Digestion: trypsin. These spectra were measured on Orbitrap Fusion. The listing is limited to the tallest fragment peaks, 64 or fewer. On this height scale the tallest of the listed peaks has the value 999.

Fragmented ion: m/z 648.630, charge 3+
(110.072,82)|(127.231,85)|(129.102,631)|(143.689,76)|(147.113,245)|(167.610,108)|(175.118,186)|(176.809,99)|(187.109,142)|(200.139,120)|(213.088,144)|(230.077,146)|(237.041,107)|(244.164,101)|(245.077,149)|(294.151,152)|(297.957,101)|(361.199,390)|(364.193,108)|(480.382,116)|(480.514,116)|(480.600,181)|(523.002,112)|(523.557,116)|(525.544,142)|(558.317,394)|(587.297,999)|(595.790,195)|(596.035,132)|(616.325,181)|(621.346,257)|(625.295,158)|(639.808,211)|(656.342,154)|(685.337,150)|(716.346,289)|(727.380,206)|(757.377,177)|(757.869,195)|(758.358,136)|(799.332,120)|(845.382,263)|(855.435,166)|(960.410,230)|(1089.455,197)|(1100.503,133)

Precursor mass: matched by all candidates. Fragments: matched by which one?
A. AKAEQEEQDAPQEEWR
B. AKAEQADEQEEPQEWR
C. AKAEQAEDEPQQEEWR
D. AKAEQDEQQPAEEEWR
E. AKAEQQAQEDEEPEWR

Selected: E, AKAEQQAQEDEEPEWR. Matching b and y ions: 4 for A, 4 for B, 3 for C, 3 for D and 13 for E.

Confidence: very high, 99%
Peak assignments:
mz,ion
175.118,y1
361.199,y2
587.297,y4
294.151,y4^2+
716.346,y5
845.382,y6
960.410,y7
1089.455,y8
200.139,b2
656.342,b6
727.380,b7
364.193,b7^2+
855.435,b8